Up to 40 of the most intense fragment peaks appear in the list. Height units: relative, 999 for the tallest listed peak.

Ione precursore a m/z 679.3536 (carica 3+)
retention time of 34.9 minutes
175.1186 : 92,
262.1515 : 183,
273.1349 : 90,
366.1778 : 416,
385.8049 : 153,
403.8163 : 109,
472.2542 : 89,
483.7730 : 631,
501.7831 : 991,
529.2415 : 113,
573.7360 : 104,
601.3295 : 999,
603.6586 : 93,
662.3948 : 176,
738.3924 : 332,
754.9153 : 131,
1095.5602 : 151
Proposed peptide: LDHYVSLITQQHPIESR - good, 90%
Calculated monoisotopic mass: 2035.0487 Da
Mass error: -4.8 ppm
Bond coverage: 7 of 16
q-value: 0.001
Species: Saccharomyces cerevisiae
Precursor neutral mass: 2035.039 Da
Order not fixed by the main ion series: L1-H3, V5-I8, T9-Q11, P13-E15
Assignments: {"y(1)": 175.12, "y(2)": 262.15, "b(3)": 366.18, "b(4)": 529.24, "y(5)": 601.33, "y(6)": 738.39, "y(9)": 1095.56}

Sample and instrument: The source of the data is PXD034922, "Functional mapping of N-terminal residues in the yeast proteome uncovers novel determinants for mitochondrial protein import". Origin (species): Saccharomyces cerevisiae. The sample: strain: BY4741; material: cells; genotype: ARD1-protein A tagged; treatment: bait Ard1p (NatA); extract: IgG affinity purification of translating ribosomes (sel-TRAP). The peptides come from proteins digested with trypsin. Fragmentation by HCD; spectra measured on Q Exactive.